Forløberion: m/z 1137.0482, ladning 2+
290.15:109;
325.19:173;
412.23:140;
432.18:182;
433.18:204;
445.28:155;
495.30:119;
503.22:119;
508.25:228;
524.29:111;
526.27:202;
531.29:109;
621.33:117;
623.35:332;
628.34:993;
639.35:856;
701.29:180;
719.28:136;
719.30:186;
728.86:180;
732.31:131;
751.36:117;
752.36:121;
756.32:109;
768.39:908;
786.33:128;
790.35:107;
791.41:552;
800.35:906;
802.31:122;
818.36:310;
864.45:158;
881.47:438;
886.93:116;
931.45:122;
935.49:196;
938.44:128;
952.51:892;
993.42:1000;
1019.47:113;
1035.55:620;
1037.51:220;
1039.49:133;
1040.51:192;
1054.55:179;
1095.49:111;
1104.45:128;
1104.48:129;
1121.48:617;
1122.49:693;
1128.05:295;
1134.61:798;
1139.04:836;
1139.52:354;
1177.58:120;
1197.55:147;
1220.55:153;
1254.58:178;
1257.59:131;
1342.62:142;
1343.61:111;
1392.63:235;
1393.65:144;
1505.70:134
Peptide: none found
Precursor neutral mass: 2272.082 Da

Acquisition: The sample was obtained from Homo sapiens. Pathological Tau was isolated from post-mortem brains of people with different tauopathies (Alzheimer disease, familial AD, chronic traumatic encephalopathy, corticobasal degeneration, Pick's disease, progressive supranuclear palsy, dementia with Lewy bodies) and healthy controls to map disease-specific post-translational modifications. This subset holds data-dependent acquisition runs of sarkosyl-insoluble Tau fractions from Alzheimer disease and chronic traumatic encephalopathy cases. Sample conditions: material: cerebral cortex; clinical group: Alzheimer disease; extract: sarkosyl-insoluble fraction. The proteins had been digested by trypsin. These spectra were measured on timsTOF Pro.